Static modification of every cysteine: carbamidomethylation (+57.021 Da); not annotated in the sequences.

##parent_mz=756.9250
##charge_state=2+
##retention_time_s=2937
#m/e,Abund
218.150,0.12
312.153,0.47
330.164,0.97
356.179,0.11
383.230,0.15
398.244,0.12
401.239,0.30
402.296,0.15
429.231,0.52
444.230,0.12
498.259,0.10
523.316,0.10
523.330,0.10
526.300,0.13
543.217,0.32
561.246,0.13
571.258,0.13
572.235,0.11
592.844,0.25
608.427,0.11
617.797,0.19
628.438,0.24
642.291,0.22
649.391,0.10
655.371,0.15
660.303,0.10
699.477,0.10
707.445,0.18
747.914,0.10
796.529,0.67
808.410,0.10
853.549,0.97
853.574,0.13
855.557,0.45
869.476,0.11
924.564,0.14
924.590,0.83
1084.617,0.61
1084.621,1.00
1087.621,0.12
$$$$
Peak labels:
mz,ion
218.150,y2
628.438,y6
699.477,y7
796.529,y8
853.549,y9
924.590,y10
1084.617,y11
330.164,b3
429.231,b4
660.303,b6
312.153,b3-H2O
571.258,b5-H2O
642.291,b6-H2O
401.239,a4
747.914,precursor-H2O 2+
444.230,LVCA internal
Sequences that fit:
- ESLVCAGPALLAIAK (prob. 0.99)
Theoretical neutral mass: 1511.8382 Da
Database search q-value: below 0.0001
Neutral mass: 1511.835 Da
Order not shown by the fragments: E1-L3, L10-I13, A14-K15

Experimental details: The origin of the sample is Caulobacter vibrioides NA1000. Conditions of this sample: strain: NA1000; medium: PYE. The protease used was trypsin. These spectra were measured on timsTOF Pro.